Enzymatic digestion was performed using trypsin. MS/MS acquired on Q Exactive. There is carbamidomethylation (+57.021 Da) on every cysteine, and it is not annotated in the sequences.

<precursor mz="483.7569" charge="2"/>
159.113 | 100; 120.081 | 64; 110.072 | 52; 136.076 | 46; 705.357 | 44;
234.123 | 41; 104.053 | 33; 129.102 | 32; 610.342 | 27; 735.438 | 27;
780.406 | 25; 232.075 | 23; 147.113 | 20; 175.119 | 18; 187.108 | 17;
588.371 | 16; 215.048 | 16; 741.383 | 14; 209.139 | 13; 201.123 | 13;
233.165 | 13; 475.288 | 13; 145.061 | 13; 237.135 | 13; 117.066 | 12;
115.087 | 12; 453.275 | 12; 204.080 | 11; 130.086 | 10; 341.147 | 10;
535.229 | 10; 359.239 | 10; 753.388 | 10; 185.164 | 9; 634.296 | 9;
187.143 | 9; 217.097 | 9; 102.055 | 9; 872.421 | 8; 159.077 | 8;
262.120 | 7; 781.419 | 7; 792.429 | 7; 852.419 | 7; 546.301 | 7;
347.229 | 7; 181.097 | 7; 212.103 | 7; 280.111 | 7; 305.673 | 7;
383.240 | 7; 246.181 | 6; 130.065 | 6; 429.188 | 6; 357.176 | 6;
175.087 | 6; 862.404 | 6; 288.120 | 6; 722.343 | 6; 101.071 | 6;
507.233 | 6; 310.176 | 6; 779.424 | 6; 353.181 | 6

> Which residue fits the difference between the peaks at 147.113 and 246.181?
Spacing 99.068 -> valine (V), residue mass 99.068.

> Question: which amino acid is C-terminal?
K = lysine.

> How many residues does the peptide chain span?
It contains 9 residues.

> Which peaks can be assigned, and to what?
147.113 → y1+
246.181 → y2+
347.229 → y3+
475.288 → y5+
588.371 → y6+
735.438 → y7+
232.075 → b2+
129.102 → y1-H2O+
130.086 → y1-NH3+
201.123 → y4-NH3++
204.080 → a2+
120.081 → immonium F

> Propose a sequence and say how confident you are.
1. ACFLGATVK	0.99
Likely interfering peptide: SGVYQHVTGEMMGGHAIR (4+, m/z 483.23): b2+ 145.061, y1+ 175.119, y3+ 359.239, y6+ 610.342, y7+ 741.383, b8+ 872.421